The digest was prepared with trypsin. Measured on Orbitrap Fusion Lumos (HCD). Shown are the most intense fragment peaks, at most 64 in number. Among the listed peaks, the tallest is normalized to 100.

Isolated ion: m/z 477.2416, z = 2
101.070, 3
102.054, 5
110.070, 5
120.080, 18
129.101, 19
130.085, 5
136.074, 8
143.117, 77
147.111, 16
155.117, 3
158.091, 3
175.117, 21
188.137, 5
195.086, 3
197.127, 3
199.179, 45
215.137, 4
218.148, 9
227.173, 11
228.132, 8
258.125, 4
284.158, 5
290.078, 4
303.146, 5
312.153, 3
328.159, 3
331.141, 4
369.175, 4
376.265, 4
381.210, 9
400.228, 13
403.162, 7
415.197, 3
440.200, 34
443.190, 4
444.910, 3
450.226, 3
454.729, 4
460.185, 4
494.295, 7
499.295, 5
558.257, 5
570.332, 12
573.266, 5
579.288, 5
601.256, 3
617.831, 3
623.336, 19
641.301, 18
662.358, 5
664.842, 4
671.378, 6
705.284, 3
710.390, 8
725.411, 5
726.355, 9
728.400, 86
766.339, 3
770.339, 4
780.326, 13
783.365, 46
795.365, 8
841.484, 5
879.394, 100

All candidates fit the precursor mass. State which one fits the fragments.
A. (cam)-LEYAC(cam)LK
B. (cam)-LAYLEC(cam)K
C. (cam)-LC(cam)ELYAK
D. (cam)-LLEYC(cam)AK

C, which is (cam)-LC(cam)ELYAK.

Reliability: probable, 90%
Fragment ions: 147.111 (y1) | 218.148 (y2) | 381.210 (y3) | 494.295 (y4) | 623.336 (y5) | 783.365 (y6) | 331.141 (b2) | 460.185 (b3) | 573.266 (b4) | 129.101 (y1-H2O) | 130.085 (y1-NH3) | 766.339 (y6-NH3) | 143.117 (a1) | 303.146 (a2) | 403.162 (int C(cam)EL) | 102.054 (imm E) | 136.074 (imm Y)